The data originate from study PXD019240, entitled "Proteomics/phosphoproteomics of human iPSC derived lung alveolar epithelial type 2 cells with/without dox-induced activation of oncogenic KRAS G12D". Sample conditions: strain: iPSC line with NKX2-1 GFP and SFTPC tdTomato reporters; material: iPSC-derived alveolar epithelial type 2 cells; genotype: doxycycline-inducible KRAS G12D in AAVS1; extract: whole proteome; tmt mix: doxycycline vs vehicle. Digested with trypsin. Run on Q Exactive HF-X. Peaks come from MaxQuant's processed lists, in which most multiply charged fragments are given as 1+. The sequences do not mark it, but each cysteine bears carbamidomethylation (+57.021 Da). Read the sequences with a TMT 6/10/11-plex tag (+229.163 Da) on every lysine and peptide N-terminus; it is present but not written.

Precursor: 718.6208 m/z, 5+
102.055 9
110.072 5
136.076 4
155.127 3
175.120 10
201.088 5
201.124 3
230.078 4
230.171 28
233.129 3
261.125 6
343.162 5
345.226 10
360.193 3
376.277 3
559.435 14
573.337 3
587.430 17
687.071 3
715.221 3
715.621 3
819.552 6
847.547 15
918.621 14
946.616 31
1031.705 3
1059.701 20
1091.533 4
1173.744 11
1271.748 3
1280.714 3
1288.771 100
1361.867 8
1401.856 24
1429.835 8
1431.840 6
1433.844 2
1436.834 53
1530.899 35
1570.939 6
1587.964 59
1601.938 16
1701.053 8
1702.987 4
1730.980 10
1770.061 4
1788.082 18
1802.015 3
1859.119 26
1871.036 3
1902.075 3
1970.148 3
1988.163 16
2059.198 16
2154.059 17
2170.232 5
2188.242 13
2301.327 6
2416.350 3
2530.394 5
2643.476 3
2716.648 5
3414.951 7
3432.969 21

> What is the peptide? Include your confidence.
KPYVLNDLEAEASLPEKKGNTLSR (99%)

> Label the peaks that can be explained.
y1 175.120, y8 1361.867, y10 1587.964, y11 1701.053, y12 1788.082, y13 1859.119, y14 1988.163, y15 2059.198, y15^3 687.071, y16 2188.242, y17 2301.327, y18 2416.350, y19 2530.394, y20 2643.476, b1 587.430, b3 847.547, b4 946.616, b5 1059.701, b6 1173.744, b7 1288.771, b8 1401.856, b9 1530.899, b10 1601.938, b11 1730.980, b12 1802.015, b23 3414.951, y10-NH3 1570.939, y12-H2O 1770.061, y14-H2O 1970.148, y16-H2O 2170.232, b7-NH3 1271.748, b13-H2O 1871.036, a1 559.435, a3 819.552, a4 918.621, a5 1031.705, a11 1702.987, prec-NH3^5 715.221, int EA 201.088, int SL 201.124, int ND 230.078, int PY-CO 233.129, int PY 261.125, int LND 343.162, int PYV 360.193, E immonium 102.055, Y immonium 136.076, tag ion 230.171

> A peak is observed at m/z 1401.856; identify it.
For m/z 1401.856, the assignment is b8: the first 8 residues (KPYVLNDL), charge 1+.

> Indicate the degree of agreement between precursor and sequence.
Error -0.6 ppm vs. calculated m/z 718.6212.

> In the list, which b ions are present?
b1, b3, b4, b5, b6, b7, b8, b9, b10, b11, b12 and b23.

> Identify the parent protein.
Nucleolar protein 16 (NOP16, Q9Y3C1), residues 90 to 113.